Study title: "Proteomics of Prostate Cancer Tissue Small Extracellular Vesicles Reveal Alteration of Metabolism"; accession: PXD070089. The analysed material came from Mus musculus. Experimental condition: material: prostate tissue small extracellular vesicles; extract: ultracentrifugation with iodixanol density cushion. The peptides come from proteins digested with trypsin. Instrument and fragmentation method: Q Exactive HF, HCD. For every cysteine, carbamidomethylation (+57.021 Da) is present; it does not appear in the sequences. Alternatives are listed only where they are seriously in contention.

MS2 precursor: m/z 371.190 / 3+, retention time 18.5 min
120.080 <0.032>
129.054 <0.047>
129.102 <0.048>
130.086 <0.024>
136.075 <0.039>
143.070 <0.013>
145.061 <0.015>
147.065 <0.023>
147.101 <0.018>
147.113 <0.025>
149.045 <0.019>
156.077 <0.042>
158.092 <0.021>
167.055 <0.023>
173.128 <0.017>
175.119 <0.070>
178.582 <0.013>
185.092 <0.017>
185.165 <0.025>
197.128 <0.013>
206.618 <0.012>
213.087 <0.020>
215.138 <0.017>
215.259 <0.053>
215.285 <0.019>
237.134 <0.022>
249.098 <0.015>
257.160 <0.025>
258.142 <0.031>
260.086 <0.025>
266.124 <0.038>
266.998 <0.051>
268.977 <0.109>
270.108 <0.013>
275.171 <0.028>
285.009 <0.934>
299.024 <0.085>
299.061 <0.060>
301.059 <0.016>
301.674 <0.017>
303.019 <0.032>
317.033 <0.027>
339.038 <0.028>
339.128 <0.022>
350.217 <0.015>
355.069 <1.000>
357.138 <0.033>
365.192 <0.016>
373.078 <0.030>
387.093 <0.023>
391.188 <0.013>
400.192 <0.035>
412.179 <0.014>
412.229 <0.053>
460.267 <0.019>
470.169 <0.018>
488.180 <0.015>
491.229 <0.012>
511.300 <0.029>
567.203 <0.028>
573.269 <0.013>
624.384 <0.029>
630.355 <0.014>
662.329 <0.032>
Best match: PDGSMLVHQK (prob. 0.90)
PTMs: none; Formula: C47H78N14O15S; Calculated mass: 1110.5492 Da; Matched intensity: 12%; Bonds covered: 8 of 9; Precursor neutral mass: 1110.548 Da
Fragment assignments: y1 (147.113), y2 (275.171), y3 (412.229), y3^2 (206.618), y4 (511.300), y5 (624.384), b2 (213.087), b3 (270.108), b4 (357.138), b5 (488.180), y1-H2O (129.102), y1-NH3 (130.086), y2-H2O (257.160), y2-NH3 (258.142), b4-H2O (339.128), b5-H2O (470.169), a2 (185.092)